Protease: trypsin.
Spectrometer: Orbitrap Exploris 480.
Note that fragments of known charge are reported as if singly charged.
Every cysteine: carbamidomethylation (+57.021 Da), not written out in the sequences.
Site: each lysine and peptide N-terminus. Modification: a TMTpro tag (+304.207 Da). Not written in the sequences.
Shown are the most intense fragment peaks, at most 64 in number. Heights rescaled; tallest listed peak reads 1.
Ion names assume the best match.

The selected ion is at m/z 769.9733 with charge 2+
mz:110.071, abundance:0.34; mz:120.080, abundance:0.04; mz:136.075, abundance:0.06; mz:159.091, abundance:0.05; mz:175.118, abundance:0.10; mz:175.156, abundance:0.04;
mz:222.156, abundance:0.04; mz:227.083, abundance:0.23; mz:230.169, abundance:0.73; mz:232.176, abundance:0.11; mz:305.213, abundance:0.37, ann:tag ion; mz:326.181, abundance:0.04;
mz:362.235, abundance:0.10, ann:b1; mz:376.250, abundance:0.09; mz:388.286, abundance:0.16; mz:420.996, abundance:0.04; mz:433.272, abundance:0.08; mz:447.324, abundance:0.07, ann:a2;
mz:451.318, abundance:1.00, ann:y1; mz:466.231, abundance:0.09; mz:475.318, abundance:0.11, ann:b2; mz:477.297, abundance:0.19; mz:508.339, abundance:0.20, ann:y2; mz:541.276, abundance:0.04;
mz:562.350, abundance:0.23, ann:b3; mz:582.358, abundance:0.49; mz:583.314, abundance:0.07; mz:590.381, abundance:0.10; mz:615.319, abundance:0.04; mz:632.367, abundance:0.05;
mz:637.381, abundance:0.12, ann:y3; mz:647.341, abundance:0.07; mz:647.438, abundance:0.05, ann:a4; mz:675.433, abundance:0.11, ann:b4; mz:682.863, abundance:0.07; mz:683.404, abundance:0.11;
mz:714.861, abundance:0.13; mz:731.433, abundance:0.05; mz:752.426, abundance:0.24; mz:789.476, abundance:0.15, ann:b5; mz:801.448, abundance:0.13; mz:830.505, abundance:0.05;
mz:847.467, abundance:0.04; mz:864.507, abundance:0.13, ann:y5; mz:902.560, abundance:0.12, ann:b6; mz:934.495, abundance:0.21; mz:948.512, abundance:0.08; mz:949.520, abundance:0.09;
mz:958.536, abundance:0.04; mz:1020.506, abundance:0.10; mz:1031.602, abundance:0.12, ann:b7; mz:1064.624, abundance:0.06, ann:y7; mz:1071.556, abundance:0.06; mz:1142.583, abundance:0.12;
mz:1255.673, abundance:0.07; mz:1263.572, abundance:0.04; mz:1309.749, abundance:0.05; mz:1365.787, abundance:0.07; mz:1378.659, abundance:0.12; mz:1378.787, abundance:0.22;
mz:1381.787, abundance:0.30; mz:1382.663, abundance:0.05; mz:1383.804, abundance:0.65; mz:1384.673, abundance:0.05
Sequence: GLSINLEGK - confident, 99%
Calculated mass: 1537.9325 Da
Bond coverage: 8 of 8
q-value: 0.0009
Measured neutral mass: 1537.932 Da